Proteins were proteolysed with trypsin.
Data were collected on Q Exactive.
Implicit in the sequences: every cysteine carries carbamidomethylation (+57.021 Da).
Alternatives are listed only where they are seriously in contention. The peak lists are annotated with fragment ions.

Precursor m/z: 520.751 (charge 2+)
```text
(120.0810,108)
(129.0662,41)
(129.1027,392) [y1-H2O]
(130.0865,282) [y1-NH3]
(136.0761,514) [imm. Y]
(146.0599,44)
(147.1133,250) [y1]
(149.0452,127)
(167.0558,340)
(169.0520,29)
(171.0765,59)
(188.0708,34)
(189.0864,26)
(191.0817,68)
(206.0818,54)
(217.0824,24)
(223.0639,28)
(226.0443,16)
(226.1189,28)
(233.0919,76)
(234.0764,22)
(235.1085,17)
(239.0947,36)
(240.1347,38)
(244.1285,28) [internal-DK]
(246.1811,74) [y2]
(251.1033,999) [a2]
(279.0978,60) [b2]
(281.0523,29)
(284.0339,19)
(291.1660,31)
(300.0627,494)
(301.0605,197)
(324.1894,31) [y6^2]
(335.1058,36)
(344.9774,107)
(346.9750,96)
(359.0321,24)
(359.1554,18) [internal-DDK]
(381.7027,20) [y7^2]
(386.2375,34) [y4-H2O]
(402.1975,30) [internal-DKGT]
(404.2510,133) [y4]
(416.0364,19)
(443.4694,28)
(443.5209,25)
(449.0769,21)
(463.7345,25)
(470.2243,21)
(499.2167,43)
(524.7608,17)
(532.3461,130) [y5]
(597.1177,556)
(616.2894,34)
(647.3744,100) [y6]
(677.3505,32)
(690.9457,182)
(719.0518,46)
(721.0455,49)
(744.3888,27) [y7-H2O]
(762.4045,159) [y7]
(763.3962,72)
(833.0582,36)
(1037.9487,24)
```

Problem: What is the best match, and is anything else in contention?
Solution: DYDDKGTVK (99%)

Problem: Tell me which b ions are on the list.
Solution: b2.

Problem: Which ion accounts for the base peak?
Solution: m/z 251.1033 represents a2, namely the first 2 residues (DY), charge 1+, minus CO.

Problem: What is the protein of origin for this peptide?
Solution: Chaperone protein HtpG (htpG, A0AAE6M825, Treponema phagedenis), residues 222 to 230.

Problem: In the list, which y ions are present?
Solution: y1, y2, y4, y5, y6 and y7.